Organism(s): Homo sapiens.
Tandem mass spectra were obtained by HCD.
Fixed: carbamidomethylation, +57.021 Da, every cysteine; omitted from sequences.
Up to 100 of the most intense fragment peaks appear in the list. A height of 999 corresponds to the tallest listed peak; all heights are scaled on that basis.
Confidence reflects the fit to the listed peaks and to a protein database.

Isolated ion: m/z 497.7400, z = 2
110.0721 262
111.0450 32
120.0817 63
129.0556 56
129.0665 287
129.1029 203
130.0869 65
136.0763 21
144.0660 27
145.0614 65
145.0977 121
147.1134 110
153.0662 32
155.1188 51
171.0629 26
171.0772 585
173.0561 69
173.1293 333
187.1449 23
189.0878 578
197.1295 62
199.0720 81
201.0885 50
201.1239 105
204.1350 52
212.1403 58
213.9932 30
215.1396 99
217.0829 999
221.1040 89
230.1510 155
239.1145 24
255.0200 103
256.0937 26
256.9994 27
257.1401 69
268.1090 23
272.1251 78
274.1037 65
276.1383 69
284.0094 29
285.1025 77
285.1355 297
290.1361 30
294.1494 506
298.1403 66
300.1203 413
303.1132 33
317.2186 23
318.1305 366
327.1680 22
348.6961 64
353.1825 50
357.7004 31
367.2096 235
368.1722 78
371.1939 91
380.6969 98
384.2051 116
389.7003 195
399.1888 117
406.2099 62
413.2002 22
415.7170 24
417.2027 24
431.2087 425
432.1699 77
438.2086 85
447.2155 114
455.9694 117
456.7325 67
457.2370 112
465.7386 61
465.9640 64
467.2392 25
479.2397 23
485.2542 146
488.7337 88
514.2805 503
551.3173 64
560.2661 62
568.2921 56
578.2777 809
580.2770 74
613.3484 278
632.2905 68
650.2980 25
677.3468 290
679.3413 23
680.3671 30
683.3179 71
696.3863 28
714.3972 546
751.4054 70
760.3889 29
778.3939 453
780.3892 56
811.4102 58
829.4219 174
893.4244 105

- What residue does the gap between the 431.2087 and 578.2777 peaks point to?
  Subtraction gives 147.0690, which matches the residue mass of phenylalanine (F) (147.0684).

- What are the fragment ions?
  * 147.1134 = y1+
* 294.1494 = y2+
* 431.2087 = y3+
* 578.2777 = y4+
* 677.3468 = y5+
* 778.3939 = y6+
* 389.7003 = y6++
* 893.4244 = y7+
* 447.2155 = y7++
* 217.0829 = b2+
* 318.1305 = b3+
* 417.2027 = b4+
* 129.1029 = y1-H2O+
* 130.0869 = y1-NH3+
* 230.1510 = y2-CH4SO+
* 276.1383 = y2-H2O+
* 367.2096 = y3-CH4SO+
* 413.2002 = y3-H2O+
* 514.2805 = y4-CH4SO+
* 560.2661 = y4-H2O+
* 613.3484 = y5-CH4SO+
* 714.3972 = y6-CH4SO+
* 760.3889 = y6-H2O+
* 357.7004 = y6-CH4SO++
* 380.6969 = y6-H2O++
* 829.4219 = y7-CH4SO+
* 438.2086 = y7-H2O++
* 199.0720 = b2-H2O+
* 300.1203 = b3-H2O+
* 399.1888 = b4-H2O+
* 683.3179 = b6-H2O+
* 189.0878 = a2+
* 290.1361 = a3+
* 465.7386 = parent-CH4SO++
* 488.7337 = parent-H2O++
* 173.1293 = int TV-CO
* 201.1239 = int TV
* 257.1401 = int FH-CO
* 285.1025 = int HM(+15.99)
* 285.1355 = int FH
* 384.2051 = int VFH
* 432.1699 = int FHM(+15.99)
* 485.2542 = int TVFH
* 110.0721 = imm. H
* 120.0817 = imm. F

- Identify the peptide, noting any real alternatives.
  {"TDTVFHM(+15.99)K": "99%"}